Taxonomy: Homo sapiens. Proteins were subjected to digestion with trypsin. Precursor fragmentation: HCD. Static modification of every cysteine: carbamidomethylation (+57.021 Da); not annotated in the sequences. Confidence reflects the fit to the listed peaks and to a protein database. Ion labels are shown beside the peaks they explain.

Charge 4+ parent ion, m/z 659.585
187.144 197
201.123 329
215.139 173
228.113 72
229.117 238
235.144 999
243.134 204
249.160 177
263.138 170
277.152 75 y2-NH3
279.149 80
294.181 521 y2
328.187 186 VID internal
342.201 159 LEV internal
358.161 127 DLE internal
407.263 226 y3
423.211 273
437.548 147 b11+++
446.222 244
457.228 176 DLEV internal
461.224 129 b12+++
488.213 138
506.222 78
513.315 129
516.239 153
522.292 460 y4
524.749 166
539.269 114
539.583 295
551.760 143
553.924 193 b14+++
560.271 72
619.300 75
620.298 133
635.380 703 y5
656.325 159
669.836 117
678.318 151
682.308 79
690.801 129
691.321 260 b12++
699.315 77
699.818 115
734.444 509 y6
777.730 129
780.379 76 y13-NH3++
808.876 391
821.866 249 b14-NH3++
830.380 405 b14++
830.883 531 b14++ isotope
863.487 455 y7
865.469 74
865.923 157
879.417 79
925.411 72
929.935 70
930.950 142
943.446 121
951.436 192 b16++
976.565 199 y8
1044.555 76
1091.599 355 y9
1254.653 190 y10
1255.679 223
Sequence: [+43.0058]-YVKNTHATTHNAYDLEVIDIFK
Confidence: probable, 90%
Other possibilities: -
Elemental formula: C119H179N31O37; Theoretical neutral mass: 2634.3078 Da; Protein match: Poly [ADP-ribose] polymerase 1 (PARP1, P09874); Species: Homo sapiens; Precursor neutral mass: 2634.311 Da; Residues the ladder does not order: Y1-N11, F21-K22